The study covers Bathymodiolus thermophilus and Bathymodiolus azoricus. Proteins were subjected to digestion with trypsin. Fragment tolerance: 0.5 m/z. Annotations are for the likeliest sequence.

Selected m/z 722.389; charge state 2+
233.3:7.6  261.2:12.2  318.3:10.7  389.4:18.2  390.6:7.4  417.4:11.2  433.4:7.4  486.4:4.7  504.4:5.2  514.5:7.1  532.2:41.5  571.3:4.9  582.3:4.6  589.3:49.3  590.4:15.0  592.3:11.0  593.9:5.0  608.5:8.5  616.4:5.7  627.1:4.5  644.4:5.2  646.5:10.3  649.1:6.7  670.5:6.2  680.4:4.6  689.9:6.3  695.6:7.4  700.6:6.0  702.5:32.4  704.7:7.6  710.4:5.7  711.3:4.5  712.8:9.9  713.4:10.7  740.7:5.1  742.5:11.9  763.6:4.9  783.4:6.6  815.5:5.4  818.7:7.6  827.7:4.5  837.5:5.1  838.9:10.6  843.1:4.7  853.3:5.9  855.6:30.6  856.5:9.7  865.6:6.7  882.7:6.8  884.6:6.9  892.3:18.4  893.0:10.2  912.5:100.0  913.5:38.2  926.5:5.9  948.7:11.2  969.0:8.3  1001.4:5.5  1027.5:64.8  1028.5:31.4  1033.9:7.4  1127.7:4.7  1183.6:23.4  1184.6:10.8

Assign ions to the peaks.
261.2,b2
318.3,b3
417.4,b4
504.4,a5
532.2,y4 or b5
571.3,y5-18
589.3,y5
590.4,y5 isotope
592.3,y11^2
702.5,y6
713.4,prec-18^2
742.5,b7
815.5,y7
837.5,b8-18
855.6,b8
856.5,b8 isotope
884.6,a9
912.5,y8
913.5,y8 isotope
1027.5,y9
1028.5,y9 isotope
1183.6,y11
1184.6,y11 isotope

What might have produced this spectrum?
FLGVDPILGPEMR
How sure: 99%